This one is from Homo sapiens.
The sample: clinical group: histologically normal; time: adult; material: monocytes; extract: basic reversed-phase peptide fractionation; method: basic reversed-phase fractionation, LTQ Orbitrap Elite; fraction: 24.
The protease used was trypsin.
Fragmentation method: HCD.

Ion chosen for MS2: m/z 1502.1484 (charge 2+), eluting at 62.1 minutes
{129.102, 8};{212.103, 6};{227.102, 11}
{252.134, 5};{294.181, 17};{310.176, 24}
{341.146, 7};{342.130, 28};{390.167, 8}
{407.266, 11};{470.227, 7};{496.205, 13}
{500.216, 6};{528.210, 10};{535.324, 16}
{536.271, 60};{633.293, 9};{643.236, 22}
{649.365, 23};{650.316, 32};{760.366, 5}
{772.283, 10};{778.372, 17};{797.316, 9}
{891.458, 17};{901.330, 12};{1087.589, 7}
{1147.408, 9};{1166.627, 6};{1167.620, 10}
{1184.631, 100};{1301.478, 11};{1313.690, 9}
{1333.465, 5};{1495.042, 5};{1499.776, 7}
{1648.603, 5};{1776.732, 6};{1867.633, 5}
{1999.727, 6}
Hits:
1. (carb)-KPEDWDEEMDGEWEPPVIQNPEYK | 0.90
PTMs: carbamylation on the N-terminus
Precursor mass error: -3.1 ppm
Intensity explained: 84%
Backbone bonds with an ion: 7 of 23
Protein's organism: Homo sapiens
Precursor neutral mass: 3002.282 Da
Residues whose order the peaks leave open: K1-E14, P16-V17, P21-E22, Y23-K24
Interpreted peaks:
{129.102, 8} "y1-H2O";{212.103, 6} "int. NP";{227.102, 11} "int. PE"
{252.134, 5} "b2-NH3";{294.181, 17} "int. PPV";{310.176, 24} "y2"
{341.146, 7} "int. NPE";{342.130, 28} "int. PED";{390.167, 8} "int. PEY"
{407.266, 11} "int. PPVI";{470.227, 7} "unassigned";{496.205, 13} "b4-NH3"
{500.216, 6} "unassigned";{528.210, 10} "int. PEDW";{535.324, 16} "int. PPVIQ"
{536.271, 60} "y4";{633.293, 9} "y5-NH3";{643.236, 22} "int. PEDWD"
{649.365, 23} "int. PPVIQN";{650.316, 32} "y5";{760.366, 5} "y6-H2O"
{772.283, 10} "int. PEDWDE";{778.372, 17} "y6";{797.316, 9} "b6-NH3"
{891.458, 17} "y7";{901.330, 12} "b14-H2O++";{1087.589, 7} "y9"
{1147.408, 9} "unassigned";{1166.627, 6} "y10-H2O";{1167.620, 10} "unassigned"
{1184.631, 100} "y10";{1301.478, 11} "unassigned";{1313.690, 9} "unassigned"
{1333.465, 5} "unassigned";{1495.042, 5} "unassigned";{1499.776, 7} "unassigned"
{1648.603, 5} "unassigned";{1776.732, 6} "unassigned";{1867.633, 5} "unassigned"
{1999.727, 6} "unassigned"